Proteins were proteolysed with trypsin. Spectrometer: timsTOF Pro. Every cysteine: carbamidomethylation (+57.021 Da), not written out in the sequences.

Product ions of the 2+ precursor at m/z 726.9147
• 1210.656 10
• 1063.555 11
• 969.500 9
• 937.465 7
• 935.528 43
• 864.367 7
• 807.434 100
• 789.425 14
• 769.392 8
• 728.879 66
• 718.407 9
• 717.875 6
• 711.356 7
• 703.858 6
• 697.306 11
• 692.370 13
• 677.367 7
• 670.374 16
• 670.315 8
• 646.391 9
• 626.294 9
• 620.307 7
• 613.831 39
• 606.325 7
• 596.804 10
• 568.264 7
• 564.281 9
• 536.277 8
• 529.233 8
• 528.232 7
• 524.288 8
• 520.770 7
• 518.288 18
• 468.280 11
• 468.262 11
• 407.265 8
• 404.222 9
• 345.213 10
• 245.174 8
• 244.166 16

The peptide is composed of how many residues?
The peptide has 12 residues.

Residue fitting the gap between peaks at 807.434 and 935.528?
The gap equals 128.094 and corresponds to lysine (K), which has a residue mass of 128.095.

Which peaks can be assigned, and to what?
807.434 [y7+], 935.528 [y8+], 613.831 [y10++], 518.288 [b4+], 670.374 [y11++], 244.166 [y2+], 789.425 [y7-H2O+], 692.370 [y6-H2O+], 468.280 [int KPLE], 468.262 [y4+], 564.281 [int PLESH], 646.391 [b5+], 404.222 [y7++], 718.407 [parent-NH3++]

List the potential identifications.
ILYQKPLESHPK
ID confidence: firm, 99%

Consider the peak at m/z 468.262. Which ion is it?
mz=468.262; ion=y4+; description=the last 4 residues (SHPK), charge 1+

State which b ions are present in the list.
b4 and b5.

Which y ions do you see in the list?
y2, y4, y7, y8, y10 and y11.